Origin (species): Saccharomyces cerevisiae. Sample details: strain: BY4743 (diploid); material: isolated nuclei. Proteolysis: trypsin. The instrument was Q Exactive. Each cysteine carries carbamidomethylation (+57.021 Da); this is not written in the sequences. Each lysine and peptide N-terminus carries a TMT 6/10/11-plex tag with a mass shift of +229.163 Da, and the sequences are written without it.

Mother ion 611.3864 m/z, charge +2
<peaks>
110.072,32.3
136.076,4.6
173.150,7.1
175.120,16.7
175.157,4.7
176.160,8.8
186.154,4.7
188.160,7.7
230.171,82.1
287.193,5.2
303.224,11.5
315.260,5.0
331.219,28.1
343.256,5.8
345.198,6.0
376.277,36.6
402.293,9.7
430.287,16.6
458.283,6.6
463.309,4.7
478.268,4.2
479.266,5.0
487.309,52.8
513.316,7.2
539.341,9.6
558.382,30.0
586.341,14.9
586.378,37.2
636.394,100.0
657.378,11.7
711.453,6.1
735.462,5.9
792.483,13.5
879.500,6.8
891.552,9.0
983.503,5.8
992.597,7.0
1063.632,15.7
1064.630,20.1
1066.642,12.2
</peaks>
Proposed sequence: TVGVPYK
ID confidence: 99%
Calculated monoisotopic mass: 1220.7535 Da | Precursor mass error: +3.9 ppm | Species: Saccharomyces cerevisiae | Peptide ends: one end was not made by the enzyme
Assigned peaks: 136.076 -> immonium Y, 230.171 -> whole tag, 303.224 -> a1, 331.219 -> b1, 376.277 -> y1, 402.293 -> a2, 430.287 -> b2, 487.309 -> b3, 539.341 -> y2, 558.382 -> a4, 586.378 -> b4, 636.394 -> y3, 735.462 -> y4, 792.483 -> y5, 891.552 -> y6